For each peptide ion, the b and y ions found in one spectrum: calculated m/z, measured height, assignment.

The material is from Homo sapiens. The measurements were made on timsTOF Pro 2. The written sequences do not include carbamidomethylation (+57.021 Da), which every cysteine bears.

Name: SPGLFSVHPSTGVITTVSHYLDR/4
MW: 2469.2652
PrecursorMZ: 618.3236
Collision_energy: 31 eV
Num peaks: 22
495.754 99 y8^2
546.278 70 y9^2
566.293 100 y4
589.298 55 b6
602.820 82 y10^2
633.828 43 b13^2
652.354 45 y11^2
688.366 40 b7
690.370 53 b14^2
703.352 50 y5
774.904 42 y14^2
790.384 50 y6
823.431 10 y15^2
825.425 34 b8
884.467 9 b18^2
889.453 50 y7
985.010 22 y18^2
990.500 28 y8
1058.545 83 y19^2
1091.548 45 y9
1204.632 64 y10
1303.700 9 y11

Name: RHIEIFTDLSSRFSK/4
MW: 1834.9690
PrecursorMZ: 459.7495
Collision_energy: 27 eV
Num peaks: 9
325.193 19 b5^2
407.251 43 b3
536.294 18 b4
624.346 28 y5
649.378 37 b5
711.378 100 y6
796.446 32 b6
824.462 26 y7
1040.537 11 y9

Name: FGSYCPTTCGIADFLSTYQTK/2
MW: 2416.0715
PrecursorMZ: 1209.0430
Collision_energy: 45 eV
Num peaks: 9
539.282 38 y4
615.223 48 b5
727.362 81 y6
840.446 100 y7
914.371 42 b8
987.515 81 y8
1131.423 83 b10
1173.579 54 y10
1343.684 19 y12

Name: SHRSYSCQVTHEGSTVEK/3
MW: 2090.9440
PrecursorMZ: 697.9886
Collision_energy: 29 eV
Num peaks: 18
359.667 86 b6^2
443.717 100 y8^2
494.241 99 y9^2
553.246 89 b9^2
563.304 66 y5
607.804 74 y11^2
620.325 61 y6
672.299 64 b11^2
749.368 41 y7
765.331 32 b13^2
859.371 31 b15^2
878.357 45 b7
886.427 66 y8
908.905 65 b16^2
987.474 27 y9
1006.416 45 b8
1105.484 55 b9
1206.532 82 b10

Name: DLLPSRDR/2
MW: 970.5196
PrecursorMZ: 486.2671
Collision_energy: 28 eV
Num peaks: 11
229.118 34 b2
290.146 38 y2
342.202 20 b3
439.255 27 b4
446.247 26 y3
533.279 15 y4
630.332 77 y5
682.388 24 b6
743.416 27 y6
797.415 100 b7
856.500 16 y7

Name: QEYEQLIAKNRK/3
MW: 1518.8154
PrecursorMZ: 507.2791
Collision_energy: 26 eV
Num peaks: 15
258.108 29 b2
421.172 16 b3
421.782 28 y7^2
485.811 35 y8^2
545.352 38 y4
550.214 47 b4
550.333 45 y9^2
616.389 16 y5
631.864 100 y10^2
678.273 41 b5
687.362 44 b11^2
696.386 22 y11^2
729.473 34 y6
842.557 9 y7
970.616 25 y8

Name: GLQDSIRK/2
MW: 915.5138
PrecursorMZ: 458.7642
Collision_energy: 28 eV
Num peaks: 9
299.171 43 b3
303.214 24 y2
416.298 18 y3
501.230 24 b5
503.330 41 y4
618.357 100 y5
746.416 56 y6
770.416 20 b7
859.500 12 y7

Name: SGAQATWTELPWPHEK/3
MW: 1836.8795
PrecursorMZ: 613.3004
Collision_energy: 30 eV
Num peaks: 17
344.156 100 b4
397.203 57 y6^2
413.214 50 y3
415.194 60 b5
453.745 76 y7^2
510.267 19 y4
516.241 46 b6
696.346 50 y5
702.321 29 b7
712.354 23 y11^2
747.872 40 y12^2
793.399 58 y6
803.368 50 b8
906.483 16 y7
932.411 73 b9
1035.526 17 y8
1136.573 36 y9

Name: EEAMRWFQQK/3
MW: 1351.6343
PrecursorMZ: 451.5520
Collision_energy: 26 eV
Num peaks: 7
403.230 24 y3
446.743 44 y6^2
512.263 51 y7^2
547.782 100 y8^2
550.298 33 y4
612.303 28 y9^2
1023.519 23 y7

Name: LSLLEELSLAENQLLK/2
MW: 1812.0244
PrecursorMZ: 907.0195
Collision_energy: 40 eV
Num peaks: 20
314.207 40 b3
373.281 25 y3
427.292 80 b4
501.340 39 y4
556.334 59 b5
615.382 14 y5
685.377 62 b6
744.425 51 y6
798.461 54 b7
815.462 100 y7
885.493 53 b8
928.546 66 y8
998.577 39 b9
1015.578 86 y9
1128.662 14 y10
1198.656 68 b11
1257.705 37 y11
1386.747 67 y12
1499.832 22 y13
1553.842 49 b14

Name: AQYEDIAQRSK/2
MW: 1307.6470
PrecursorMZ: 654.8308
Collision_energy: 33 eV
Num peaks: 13
363.166 35 b3
492.209 23 b4
518.305 35 y4
589.342 36 y5
607.236 26 b5
702.426 100 y6
720.320 23 b6
791.357 9 b7
817.453 25 y7
919.416 10 b8
946.495 19 y8
1075.517 22 b9
1109.559 60 y9

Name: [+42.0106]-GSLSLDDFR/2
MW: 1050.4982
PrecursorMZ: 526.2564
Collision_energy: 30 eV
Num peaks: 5
437.214 100 y3
552.241 69 y4
665.325 71 y5
752.357 76 y6
865.441 48 y7